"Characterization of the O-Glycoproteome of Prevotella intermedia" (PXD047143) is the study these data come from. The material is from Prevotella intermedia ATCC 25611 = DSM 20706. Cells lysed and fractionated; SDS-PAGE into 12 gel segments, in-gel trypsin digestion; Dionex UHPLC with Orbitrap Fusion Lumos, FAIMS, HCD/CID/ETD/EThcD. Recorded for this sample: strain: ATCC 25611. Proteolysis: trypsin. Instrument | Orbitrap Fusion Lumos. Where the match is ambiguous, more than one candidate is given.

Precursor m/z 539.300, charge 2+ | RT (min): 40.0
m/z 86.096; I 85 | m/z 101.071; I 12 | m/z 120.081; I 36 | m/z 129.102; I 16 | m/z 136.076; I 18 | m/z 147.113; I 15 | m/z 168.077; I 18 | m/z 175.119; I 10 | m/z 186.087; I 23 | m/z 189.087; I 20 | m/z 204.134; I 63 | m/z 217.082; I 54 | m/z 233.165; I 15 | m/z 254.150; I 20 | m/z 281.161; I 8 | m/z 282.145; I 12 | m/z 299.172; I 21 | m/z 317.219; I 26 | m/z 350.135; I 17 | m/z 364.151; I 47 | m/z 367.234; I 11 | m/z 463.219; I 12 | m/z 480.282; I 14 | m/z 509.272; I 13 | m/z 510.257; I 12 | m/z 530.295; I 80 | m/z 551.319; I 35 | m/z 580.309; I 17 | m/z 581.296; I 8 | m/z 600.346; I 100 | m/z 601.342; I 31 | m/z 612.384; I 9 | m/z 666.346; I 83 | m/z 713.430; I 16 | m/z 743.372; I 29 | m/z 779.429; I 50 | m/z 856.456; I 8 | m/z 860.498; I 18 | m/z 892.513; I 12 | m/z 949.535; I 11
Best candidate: QGIIDAYLGK
How sure: 0.99
Alternatives: none found
Calculated mass: 1076.5866 Da
Cleavages seen: 9 of 9
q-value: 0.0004
Peptide ends: one end was not made by the enzyme
Residues the ladder does not order: none
Peaks accounted for: 147.11: y(1); 204.13: y(2); 317.22: y(3); 480.28: y(4); 551.32: y(5); 666.35: y(6); 779.43: y(7); 892.51: y(8); 949.54: y(9); 186.09: b(2); 299.17: b(3); 129.10: y(1)-H2O; 168.08: b(2)-H2O; 281.16: b(3)-H2O; 282.15: b(3)-NH3; 509.27: b(5)-H2O; 510.26: b(5)-NH3; 580.31: b(6)-H2O; 581.30: b(6)-NH3; 743.37: b(7)-H2O; 856.46: b(8)-H2O; 101.07: a(1); 530.30: precursor-H2O++; 350.14: internal DAY; 463.22: internal IDAY; 86.10: immonium L/I; 136.08: immonium Y